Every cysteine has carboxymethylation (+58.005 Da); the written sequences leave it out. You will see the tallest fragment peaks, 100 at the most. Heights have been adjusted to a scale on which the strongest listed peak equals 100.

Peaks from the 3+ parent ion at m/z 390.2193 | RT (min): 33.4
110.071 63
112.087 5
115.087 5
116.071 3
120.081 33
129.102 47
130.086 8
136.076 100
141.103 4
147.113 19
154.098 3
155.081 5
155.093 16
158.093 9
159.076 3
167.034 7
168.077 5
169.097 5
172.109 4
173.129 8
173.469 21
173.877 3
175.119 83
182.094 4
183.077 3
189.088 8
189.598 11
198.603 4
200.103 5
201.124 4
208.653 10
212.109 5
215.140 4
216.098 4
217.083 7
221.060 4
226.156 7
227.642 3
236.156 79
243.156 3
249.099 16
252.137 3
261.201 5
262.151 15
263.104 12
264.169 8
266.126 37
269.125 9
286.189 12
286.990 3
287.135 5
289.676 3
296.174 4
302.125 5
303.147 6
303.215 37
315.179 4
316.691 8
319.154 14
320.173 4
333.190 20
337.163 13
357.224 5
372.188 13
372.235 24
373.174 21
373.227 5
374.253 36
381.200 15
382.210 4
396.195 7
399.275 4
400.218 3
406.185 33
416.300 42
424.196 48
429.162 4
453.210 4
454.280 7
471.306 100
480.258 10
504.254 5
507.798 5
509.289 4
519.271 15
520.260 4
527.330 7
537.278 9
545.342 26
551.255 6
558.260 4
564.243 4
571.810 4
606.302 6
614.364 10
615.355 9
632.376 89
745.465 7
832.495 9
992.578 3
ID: HQASISELKR
Estimated confidence: 99%
Other candidates: none in contention
Modifications: none
Elemental formula: C49H85N17O16
Theoretical neutral mass: 1167.6360 Da
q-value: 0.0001
Observed mass: 1167.636 Da
Peaks accounted for:
110.071  imm(H)
112.087  imm(R-NH3)
158.093  y1-NH3
159.076  int. AS
172.109  int. QA-CO
173.129  int. SI-CO
175.119  y1
189.088  int. SE-CO
200.103  int. QA
201.124  int. SI
208.653  y3²⁺
217.083  int. SE
249.099  b2-NH3
264.169  y4-H2O²⁺
266.126  b2
269.125  int. QAS-H2O
286.189  y2-NH3
287.135  int. QAS
303.215  y2
316.691  y5²⁺
319.154  b3-H2O
337.163  b3
399.275  y3-NH3
400.218  int. QASI
406.185  b4-H2O
416.300  y3
424.196  b4
519.271  b5-H2O
527.330  y4-H2O
537.278  b5
545.342  y4
606.302  b6-H2O
614.364  y5-H2O
632.376  y5
745.465  y6
832.495  y7

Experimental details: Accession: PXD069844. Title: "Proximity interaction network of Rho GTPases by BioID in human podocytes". This sample is of Homo sapiens origin. Recorded for this sample: material: immortalized podocytes, streptavidin pulldown; treatment: BioID bait Rac1; genotype: nucleotide-free mutant. Proteins were proteolysed with trypsin. The experiment used Orbitrap Fusion as its mass spectrometer.